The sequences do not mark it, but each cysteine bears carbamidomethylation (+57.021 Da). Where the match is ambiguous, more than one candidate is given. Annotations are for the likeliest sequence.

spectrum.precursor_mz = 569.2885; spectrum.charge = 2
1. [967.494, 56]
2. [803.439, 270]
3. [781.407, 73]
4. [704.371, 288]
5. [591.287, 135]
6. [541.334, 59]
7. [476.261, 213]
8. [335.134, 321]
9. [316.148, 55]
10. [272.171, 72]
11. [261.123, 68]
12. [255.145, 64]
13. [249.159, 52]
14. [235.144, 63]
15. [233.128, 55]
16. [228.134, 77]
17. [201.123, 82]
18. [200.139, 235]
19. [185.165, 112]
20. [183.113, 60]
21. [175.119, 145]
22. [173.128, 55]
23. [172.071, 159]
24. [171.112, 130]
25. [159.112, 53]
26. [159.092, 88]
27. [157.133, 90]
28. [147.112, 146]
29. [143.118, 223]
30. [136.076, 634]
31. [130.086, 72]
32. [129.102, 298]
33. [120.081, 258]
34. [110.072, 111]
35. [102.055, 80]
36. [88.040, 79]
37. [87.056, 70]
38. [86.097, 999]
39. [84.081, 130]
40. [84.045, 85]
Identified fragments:
  175.119 y1 +R
  272.171 y2 +P
  476.261 y4 +GF
  591.287 y5 +D
  704.371 y6 +L
  803.439 y7 +V
  172.071 b2 +NG
  335.134 b3 +Y
  255.145 y2-NH3
  87.056 a1
  86.097 Imm-L/I
  88.040 Imm-D
  120.081 Imm-F
  136.076 Imm-Y
Possible identities:
- NGYVLDGFPR (99%)
Modified residues: none; Chemical formula: C52H76N14O15; Precursor neutral mass: 1136.562 Da; Order not fixed by the main ion series: N1-G2, G7-F8

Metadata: The proteins had been digested by trypsin.